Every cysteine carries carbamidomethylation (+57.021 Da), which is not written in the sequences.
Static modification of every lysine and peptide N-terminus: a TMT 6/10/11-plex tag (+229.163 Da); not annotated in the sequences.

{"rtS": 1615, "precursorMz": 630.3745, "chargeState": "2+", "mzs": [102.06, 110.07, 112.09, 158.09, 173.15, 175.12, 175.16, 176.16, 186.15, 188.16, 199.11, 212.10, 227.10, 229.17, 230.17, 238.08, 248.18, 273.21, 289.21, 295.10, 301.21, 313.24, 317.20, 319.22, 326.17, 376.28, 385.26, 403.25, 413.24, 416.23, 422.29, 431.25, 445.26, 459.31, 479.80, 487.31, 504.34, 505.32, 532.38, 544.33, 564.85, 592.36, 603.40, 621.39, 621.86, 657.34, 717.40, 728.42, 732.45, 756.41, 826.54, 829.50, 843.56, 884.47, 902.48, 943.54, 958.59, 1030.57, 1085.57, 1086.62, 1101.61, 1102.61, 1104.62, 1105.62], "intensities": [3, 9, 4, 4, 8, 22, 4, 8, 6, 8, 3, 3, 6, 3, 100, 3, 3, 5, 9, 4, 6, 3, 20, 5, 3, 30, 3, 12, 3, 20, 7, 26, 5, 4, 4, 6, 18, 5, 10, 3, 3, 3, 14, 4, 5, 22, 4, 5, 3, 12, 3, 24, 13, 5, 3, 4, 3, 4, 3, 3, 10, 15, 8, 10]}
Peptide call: SNPEVQK
Reliability: high
Also possible: -
Modifications: only the fixed ones
Matched intensity: 55%
Bonds covered: 6 of 6
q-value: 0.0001
Protein's organism: Mus musculus
Measured neutral mass: 1258.734 Da
Order taken from the database: none
Fragment ions:
m/z 230.17: cleaved tag
m/z 376.28: y1
m/z 431.25: b2
m/z 829.50: y5
m/z 657.34: b4
m/z 317.20: b1
m/z 504.34: y2
m/z 603.40: y3
m/z 756.41: b5
m/z 403.25: a2
m/z 289.21: a1
m/z 487.31: y2-NH3
m/z 621.86: precursor-NH3++
m/z 728.42: a5
m/z 884.47: b6
m/z 943.54: y6
m/z 732.45: y4
m/z 326.17: PEV internal
m/z 413.24: b2-H2O
m/z 102.06: imm(E)

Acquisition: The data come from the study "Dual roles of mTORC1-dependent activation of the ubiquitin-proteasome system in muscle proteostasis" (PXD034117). The sample comes from Mus musculus. Experimental condition: material: skeletal muscle. Enzymatic digestion was performed using trypsin. For these measurements the instrument was Q Exactive HF.